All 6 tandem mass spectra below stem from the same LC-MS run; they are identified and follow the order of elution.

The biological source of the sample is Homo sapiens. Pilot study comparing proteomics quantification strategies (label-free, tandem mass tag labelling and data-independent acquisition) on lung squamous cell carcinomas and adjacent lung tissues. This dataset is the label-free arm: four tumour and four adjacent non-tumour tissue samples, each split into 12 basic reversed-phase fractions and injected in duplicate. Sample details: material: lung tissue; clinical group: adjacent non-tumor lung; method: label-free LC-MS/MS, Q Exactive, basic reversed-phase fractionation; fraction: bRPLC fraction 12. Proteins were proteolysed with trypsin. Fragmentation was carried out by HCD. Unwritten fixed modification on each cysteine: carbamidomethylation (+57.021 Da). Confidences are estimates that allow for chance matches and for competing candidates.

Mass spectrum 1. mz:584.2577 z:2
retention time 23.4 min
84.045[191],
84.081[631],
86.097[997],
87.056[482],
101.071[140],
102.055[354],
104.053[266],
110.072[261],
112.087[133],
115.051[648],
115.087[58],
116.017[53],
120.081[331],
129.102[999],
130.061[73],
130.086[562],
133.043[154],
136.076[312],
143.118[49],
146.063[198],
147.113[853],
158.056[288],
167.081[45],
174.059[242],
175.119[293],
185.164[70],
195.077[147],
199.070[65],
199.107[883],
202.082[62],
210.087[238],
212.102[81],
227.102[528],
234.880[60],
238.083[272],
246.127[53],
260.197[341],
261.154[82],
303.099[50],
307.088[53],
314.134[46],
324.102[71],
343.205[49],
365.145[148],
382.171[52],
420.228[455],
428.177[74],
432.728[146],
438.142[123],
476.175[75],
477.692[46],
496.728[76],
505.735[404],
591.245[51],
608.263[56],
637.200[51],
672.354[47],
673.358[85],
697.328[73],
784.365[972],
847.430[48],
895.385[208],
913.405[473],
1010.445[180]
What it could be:
1. (+43.01)-NPESNYCLK: confident, 99%
Explained intensity: 70%
What each peak is:
84.045[191] = Imm-E-18,
84.081[631] = Imm-K-17,
86.097[997] = Imm-L/I,
87.056[482] = Imm-N,
101.071[140] = n/a,
102.055[354] = Imm-E,
104.053[266] = n/a,
110.072[261] = n/a,
112.087[133] = n/a,
115.051[648] = n/a,
115.087[58] = n/a,
116.017[53] = n/a,
120.081[331] = n/a,
129.102[999] = y1-18,
130.061[73] = a1,
130.086[562] = y1-17,
133.043[154] = Imm-C(cam),
136.076[312] = Imm-Y,
143.118[49] = n/a,
146.063[198] = n/a,
147.113[853] = y1,
158.056[288] = b1,
167.081[45] = n/a,
174.059[242] = n/a,
175.119[293] = n/a,
185.164[70] = n/a,
195.077[147] = n/a,
199.070[65] = n/a,
199.107[883] = internal PE-28,
202.082[62] = internal SN,
210.087[238] = n/a,
212.102[81] = n/a,
227.102[528] = internal PE,
234.880[60] = n/a,
238.083[272] = b2-17,
246.127[53] = n/a,
260.197[341] = y2,
261.154[82] = n/a,
303.099[50] = n/a,
307.088[53] = n/a,
314.134[46] = internal PES,
324.102[71] = internal YC,
343.205[49] = n/a,
365.145[148] = internal SNY,
382.171[52] = n/a,
420.228[455] = y3,
428.177[74] = internal PESN,
432.728[146] = n/a,
438.142[123] = internal NYC,
476.175[75] = n/a,
477.692[46] = n/a,
496.728[76] = y8-18(2+),
505.735[404] = y8(2+),
591.245[51] = internal PESNY,
608.263[56] = n/a,
637.200[51] = n/a,
672.354[47] = n/a,
673.358[85] = n/a,
697.328[73] = y5,
784.365[972] = y6,
847.430[48] = n/a,
895.385[208] = n/a,
913.405[473] = y7,
1010.445[180] = n/a

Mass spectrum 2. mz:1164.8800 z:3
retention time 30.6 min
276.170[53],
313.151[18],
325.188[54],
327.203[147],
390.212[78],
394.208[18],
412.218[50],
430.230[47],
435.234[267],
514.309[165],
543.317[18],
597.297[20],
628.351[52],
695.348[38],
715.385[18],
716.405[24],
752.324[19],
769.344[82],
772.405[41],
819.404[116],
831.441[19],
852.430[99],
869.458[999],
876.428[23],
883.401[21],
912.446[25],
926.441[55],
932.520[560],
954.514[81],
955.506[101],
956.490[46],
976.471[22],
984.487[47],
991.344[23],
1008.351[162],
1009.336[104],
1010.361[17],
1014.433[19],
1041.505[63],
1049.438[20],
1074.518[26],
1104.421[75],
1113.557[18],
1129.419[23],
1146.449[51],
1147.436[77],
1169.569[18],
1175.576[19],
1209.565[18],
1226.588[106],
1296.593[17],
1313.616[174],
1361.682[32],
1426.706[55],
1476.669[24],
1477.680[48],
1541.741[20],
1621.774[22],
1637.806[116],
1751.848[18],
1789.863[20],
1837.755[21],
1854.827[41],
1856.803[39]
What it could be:
1. LNVFKNDQDTWDYTNPNLSGQGDPGSNPNKR as its M+1 isotope: fairly confident, 90%
Explained intensity: 62%; Source protein: Heterogeneous nuclear ribonucleoprotein L (HNRNPL, P14866); Protein positions: 273-303
What each peak is:
276.170[53] = internal FK,
313.151[18] = internal TNP,
325.188[54] = internal PNL,
327.203[147] = b3,
390.212[78] = internal FKN,
394.208[18] = n/a,
412.218[50] = internal PNLS,
430.230[47] = n/a,
435.234[267] = y8(2+),
514.309[165] = y4,
543.317[18] = n/a,
597.297[20] = internal PNLSGQ,
628.351[52] = y5,
695.348[38] = n/a,
715.385[18] = y6,
716.405[24] = b6,
752.324[19] = n/a,
769.344[82] = n/a,
772.405[41] = y7,
819.404[116] = y16(2+),
831.441[19] = b7,
852.430[99] = y8-17,
869.458[999] = y8,
876.428[23] = y17(2+),
883.401[21] = n/a,
912.446[25] = n/a,
926.441[55] = n/a,
932.520[560] = n/a,
954.514[81] = n/a,
955.506[101] = n/a,
956.490[46] = n/a,
976.471[22] = n/a,
984.487[47] = y9,
991.344[23] = n/a,
1008.351[162] = n/a,
1009.336[104] = n/a,
1010.361[17] = n/a,
1014.433[19] = n/a,
1041.505[63] = y10,
1049.438[20] = n/a,
1074.518[26] = b9,
1104.421[75] = n/a,
1113.557[18] = n/a,
1129.419[23] = n/a,
1146.449[51] = n/a,
1147.436[77] = n/a,
1169.569[18] = y11,
1175.576[19] = b10,
1209.565[18] = y22(2+),
1226.588[106] = y12,
1296.593[17] = y13-17,
1313.616[174] = y13,
1361.682[32] = n/a,
1426.706[55] = y14,
1476.669[24] = b12,
1477.680[48] = b12 M+1,
1541.741[20] = n/a,
1621.774[22] = n/a,
1637.806[116] = y16,
1751.848[18] = y17,
1789.863[20] = n/a,
1837.755[21] = n/a,
1854.827[41] = b15,
1856.803[39] = n/a

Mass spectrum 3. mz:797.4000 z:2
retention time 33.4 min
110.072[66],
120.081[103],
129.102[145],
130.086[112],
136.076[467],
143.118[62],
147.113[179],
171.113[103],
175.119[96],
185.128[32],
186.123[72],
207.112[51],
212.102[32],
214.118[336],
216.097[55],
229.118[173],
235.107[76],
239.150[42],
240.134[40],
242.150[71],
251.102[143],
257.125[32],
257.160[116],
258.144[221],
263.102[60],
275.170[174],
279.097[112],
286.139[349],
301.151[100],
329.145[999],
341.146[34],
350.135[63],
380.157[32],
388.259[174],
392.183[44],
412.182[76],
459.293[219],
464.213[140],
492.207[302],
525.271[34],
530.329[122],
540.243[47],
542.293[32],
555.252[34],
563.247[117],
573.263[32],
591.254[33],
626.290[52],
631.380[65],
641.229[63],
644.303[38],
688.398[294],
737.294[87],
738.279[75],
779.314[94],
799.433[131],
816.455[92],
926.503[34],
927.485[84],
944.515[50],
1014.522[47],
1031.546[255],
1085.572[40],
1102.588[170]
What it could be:
1. (+43.01)-GLDYASQQGTAALQK: confident, 99%
Explained intensity: 78%; Source protein: Bactericidal permeability-increasing protein (BPI, P17213); Protein positions: 44-58
What each peak is:
110.072[66] = n/a,
120.081[103] = n/a,
129.102[145] = y1-18,
130.086[112] = y1-17,
136.076[467] = Imm-Y,
143.118[62] = n/a,
147.113[179] = y1,
171.113[103] = n/a,
175.119[96] = n/a,
185.128[32] = internal AL,
186.123[72] = a2,
207.112[51] = internal YA-28,
212.102[32] = n/a,
214.118[336] = b2,
216.097[55] = internal SQ,
229.118[173] = internal LD,
235.107[76] = internal YA,
239.150[42] = n/a,
240.134[40] = n/a,
242.150[71] = internal LQ,
251.102[143] = internal DY-28,
257.125[32] = internal QQ,
257.160[116] = y2-18,
258.144[221] = y2-17,
263.102[60] = n/a,
275.170[174] = y2,
279.097[112] = internal DY,
286.139[349] = n/a,
301.151[100] = a3,
329.145[999] = b3,
341.146[34] = n/a,
350.135[63] = internal DYA,
380.157[32] = n/a,
388.259[174] = y3,
392.183[44] = internal LDY,
412.182[76] = n/a,
459.293[219] = y4,
464.213[140] = a4,
492.207[302] = b4,
525.271[34] = n/a,
530.329[122] = y5,
540.243[47] = n/a,
542.293[32] = n/a,
555.252[34] = n/a,
563.247[117] = b5,
573.263[32] = n/a,
591.254[33] = n/a,
626.290[52] = n/a,
631.380[65] = y6,
641.229[63] = n/a,
644.303[38] = n/a,
688.398[294] = y7,
737.294[87] = n/a,
738.279[75] = n/a,
779.314[94] = n/a,
799.433[131] = y8-17,
816.455[92] = y8,
926.503[34] = y9-18,
927.485[84] = y9-17,
944.515[50] = y9,
1014.522[47] = y10-17,
1031.546[255] = y10,
1085.572[40] = n/a,
1102.588[170] = y11

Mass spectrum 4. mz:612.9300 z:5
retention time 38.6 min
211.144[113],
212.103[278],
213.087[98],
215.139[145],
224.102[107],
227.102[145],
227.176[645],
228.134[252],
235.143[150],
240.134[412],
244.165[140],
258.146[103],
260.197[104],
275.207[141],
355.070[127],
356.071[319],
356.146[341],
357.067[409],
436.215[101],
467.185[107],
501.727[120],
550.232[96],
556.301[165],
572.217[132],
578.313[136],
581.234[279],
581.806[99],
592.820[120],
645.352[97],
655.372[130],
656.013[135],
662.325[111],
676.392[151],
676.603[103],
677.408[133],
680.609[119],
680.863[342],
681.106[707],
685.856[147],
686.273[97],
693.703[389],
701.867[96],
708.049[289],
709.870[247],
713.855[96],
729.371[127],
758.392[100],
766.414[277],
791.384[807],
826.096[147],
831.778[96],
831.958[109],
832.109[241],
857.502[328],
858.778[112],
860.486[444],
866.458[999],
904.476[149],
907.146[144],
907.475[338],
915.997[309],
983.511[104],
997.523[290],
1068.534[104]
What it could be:
1. ILNPEEIEKYVAEIEKEKEENEKKK as its M+1 isotope: fairly confident, 90%
Explained intensity: 34%; Source protein: Proteasome subunit alpha type-7 (PSMA7, O14818); Protein positions: 219-243
What each peak is:
211.144[113] = n/a,
212.103[278] = n/a,
213.087[98] = n/a,
215.139[145] = n/a,
224.102[107] = n/a,
227.102[145] = n/a,
227.176[645] = b2,
228.134[252] = n/a,
235.143[150] = n/a,
240.134[412] = n/a,
244.165[140] = n/a,
258.146[103] = n/a,
260.197[104] = n/a,
275.207[141] = y2,
355.070[127] = n/a,
356.071[319] = n/a,
356.146[341] = internal PEE,
357.067[409] = n/a,
436.215[101] = n/a,
467.185[107] = n/a,
501.727[120] = n/a,
550.232[96] = n/a,
556.301[165] = n/a,
572.217[132] = n/a,
578.313[136] = n/a,
581.234[279] = n/a,
581.806[99] = n/a,
592.820[120] = n/a,
645.352[97] = y10(2+),
655.372[130] = n/a,
656.013[135] = n/a,
662.325[111] = n/a,
676.392[151] = n/a,
676.603[103] = n/a,
677.408[133] = n/a,
680.609[119] = n/a,
680.863[342] = n/a,
681.106[707] = n/a,
685.856[147] = n/a,
686.273[97] = n/a,
693.703[389] = n/a,
701.867[96] = n/a,
708.049[289] = y17(3+),
709.870[247] = y11(2+),
713.855[96] = n/a,
729.371[127] = n/a,
758.392[100] = y6-17,
766.414[277] = y12(2+),
791.384[807] = n/a,
826.096[147] = n/a,
831.778[96] = y20(3+),
831.958[109] = n/a,
832.109[241] = y20(3+) M+1,
857.502[328] = n/a,
858.778[112] = n/a,
860.486[444] = n/a,
866.458[999] = y14(2+),
904.476[149] = y7,
907.146[144] = y22(3+),
907.475[338] = y15-17(2+),
915.997[309] = y15(2+),
983.511[104] = n/a,
997.523[290] = y16(2+),
1068.534[104] = n/a

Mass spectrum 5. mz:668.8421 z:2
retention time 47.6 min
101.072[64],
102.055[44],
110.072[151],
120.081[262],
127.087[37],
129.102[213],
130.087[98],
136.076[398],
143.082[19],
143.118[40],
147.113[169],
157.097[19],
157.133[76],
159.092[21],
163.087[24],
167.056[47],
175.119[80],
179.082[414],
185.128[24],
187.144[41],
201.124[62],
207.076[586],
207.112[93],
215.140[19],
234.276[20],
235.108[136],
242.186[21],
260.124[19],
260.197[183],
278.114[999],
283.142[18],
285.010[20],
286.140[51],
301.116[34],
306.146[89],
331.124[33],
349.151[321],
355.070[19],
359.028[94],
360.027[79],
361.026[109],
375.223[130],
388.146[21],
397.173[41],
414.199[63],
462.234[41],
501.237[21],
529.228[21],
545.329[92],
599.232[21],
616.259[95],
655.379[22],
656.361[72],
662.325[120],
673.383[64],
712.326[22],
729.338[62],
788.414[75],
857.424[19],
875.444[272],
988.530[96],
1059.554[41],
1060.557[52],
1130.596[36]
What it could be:
1. (+43.01)-YAALSDQGLDIK: confident, 99%
Explained intensity: 70%; Source protein: Palladin (PALLD, Q8WX93); Protein positions: 1348-1359
What each peak is:
101.072[64] = Imm-Q,
102.055[44] = n/a,
110.072[151] = n/a,
120.081[262] = n/a,
127.087[37] = n/a,
129.102[213] = y1-18,
130.087[98] = y1-17,
136.076[398] = Imm-Y,
143.082[19] = internal AA,
143.118[40] = n/a,
147.113[169] = y1,
157.097[19] = n/a,
157.133[76] = internal AL-28,
159.092[21] = n/a,
163.087[24] = n/a,
167.056[47] = n/a,
175.119[80] = n/a,
179.082[414] = a1,
185.128[24] = internal AL,
187.144[41] = n/a,
201.124[62] = internal LS,
207.076[586] = b1,
207.112[93] = n/a,
215.140[19] = n/a,
234.276[20] = n/a,
235.108[136] = n/a,
242.186[21] = y2-18,
260.124[19] = n/a,
260.197[183] = y2,
278.114[999] = b2,
283.142[18] = n/a,
285.010[20] = n/a,
286.140[51] = internal GLD,
301.116[34] = internal DQG,
306.146[89] = n/a,
331.124[33] = internal SDQ,
349.151[321] = b3,
355.070[19] = n/a,
359.028[94] = n/a,
360.027[79] = n/a,
361.026[109] = n/a,
375.223[130] = y3,
388.146[21] = internal SDQG,
397.173[41] = n/a,
414.199[63] = internal DQGL,
462.234[41] = b4,
501.237[21] = n/a,
529.228[21] = n/a,
545.329[92] = y5,
599.232[21] = n/a,
616.259[95] = n/a,
655.379[22] = y6-18,
656.361[72] = y6-17,
662.325[120] = n/a,
673.383[64] = y6,
712.326[22] = n/a,
729.338[62] = n/a,
788.414[75] = y7,
857.424[19] = n/a,
875.444[272] = y8,
988.530[96] = y9,
1059.554[41] = n/a,
1060.557[52] = n/a,
1130.596[36] = y11

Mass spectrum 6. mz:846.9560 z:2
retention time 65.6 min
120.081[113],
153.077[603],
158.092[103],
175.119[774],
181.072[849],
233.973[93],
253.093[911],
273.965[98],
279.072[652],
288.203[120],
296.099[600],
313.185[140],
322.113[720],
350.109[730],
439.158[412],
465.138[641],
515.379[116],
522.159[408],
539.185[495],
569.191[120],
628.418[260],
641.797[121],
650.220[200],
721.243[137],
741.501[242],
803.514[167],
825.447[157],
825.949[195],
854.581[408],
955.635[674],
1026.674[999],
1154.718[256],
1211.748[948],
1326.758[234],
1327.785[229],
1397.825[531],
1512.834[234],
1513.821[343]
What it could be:
1. (+43.01)-HDADGQATLLNLLLR: confident, 99%
Explained intensity: 58%; Source protein: 26S proteasome non-ATPase regulatory subunit 3 (PSMD3, O43242); Protein positions: 242-256
What each peak is:
120.081[113] = n/a,
153.077[603] = a1,
158.092[103] = y1-17,
175.119[774] = y1,
181.072[849] = b1,
233.973[93] = n/a,
253.093[911] = n/a,
273.965[98] = n/a,
279.072[652] = n/a,
288.203[120] = y2,
296.099[600] = b2,
313.185[140] = n/a,
322.113[720] = n/a,
350.109[730] = n/a,
439.158[412] = n/a,
465.138[641] = n/a,
515.379[116] = n/a,
522.159[408] = n/a,
539.185[495] = b5,
569.191[120] = n/a,
628.418[260] = y5,
641.797[121] = n/a,
650.220[200] = b6-17,
721.243[137] = b7-17,
741.501[242] = y6,
803.514[167] = n/a,
825.447[157] = n/a,
825.949[195] = n/a,
854.581[408] = y7,
955.635[674] = y8,
1026.674[999] = y9,
1154.718[256] = y10,
1211.748[948] = y11,
1326.758[234] = y12,
1327.785[229] = n/a,
1397.825[531] = y13,
1512.834[234] = y14,
1513.821[343] = n/a